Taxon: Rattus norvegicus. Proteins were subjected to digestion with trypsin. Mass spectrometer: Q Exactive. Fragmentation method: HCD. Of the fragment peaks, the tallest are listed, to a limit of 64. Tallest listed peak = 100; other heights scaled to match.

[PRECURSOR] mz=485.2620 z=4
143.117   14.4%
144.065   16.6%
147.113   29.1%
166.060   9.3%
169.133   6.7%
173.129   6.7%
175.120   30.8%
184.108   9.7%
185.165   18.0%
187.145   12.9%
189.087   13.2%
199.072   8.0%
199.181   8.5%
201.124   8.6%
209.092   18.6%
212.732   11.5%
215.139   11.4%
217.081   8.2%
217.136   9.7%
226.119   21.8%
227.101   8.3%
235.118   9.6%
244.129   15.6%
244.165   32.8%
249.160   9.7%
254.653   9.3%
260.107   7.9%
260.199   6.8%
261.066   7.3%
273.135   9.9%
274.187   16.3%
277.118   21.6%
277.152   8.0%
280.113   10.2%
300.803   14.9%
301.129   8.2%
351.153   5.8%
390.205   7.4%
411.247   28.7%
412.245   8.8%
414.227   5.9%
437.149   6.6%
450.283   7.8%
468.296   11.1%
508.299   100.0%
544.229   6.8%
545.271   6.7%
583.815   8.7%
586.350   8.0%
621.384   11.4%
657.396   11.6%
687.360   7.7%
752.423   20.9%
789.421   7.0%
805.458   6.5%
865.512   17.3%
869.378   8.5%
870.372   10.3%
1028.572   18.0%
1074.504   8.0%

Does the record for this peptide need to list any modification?
No modification to report.

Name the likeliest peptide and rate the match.
DKDTLSIHYLMLPHVR
Probability: 99%

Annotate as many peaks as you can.
175.120 = y1 +R, 274.187 = y2 +V, 411.247 = y3 +H, 508.299 = y4 +P, 254.653 = y4++, 621.384 = y5 +L, 752.423 = y6 +M, 865.512 = y7 +L, 1028.572 = y8 +Y, 244.129 = b2 +DK, 226.119 = b2-H2O, 227.101 = b2-NH3

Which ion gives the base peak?
The m/z 508.299 peak is y4, meaning the last 4 residues (PHVR), charge 1+.

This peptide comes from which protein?
Isoleucine--tRNA ligase, cytoplasmic (Iars1, F1LS86), residues 795 to 810.

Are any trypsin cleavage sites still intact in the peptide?
1 found, after K2.

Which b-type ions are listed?
b2.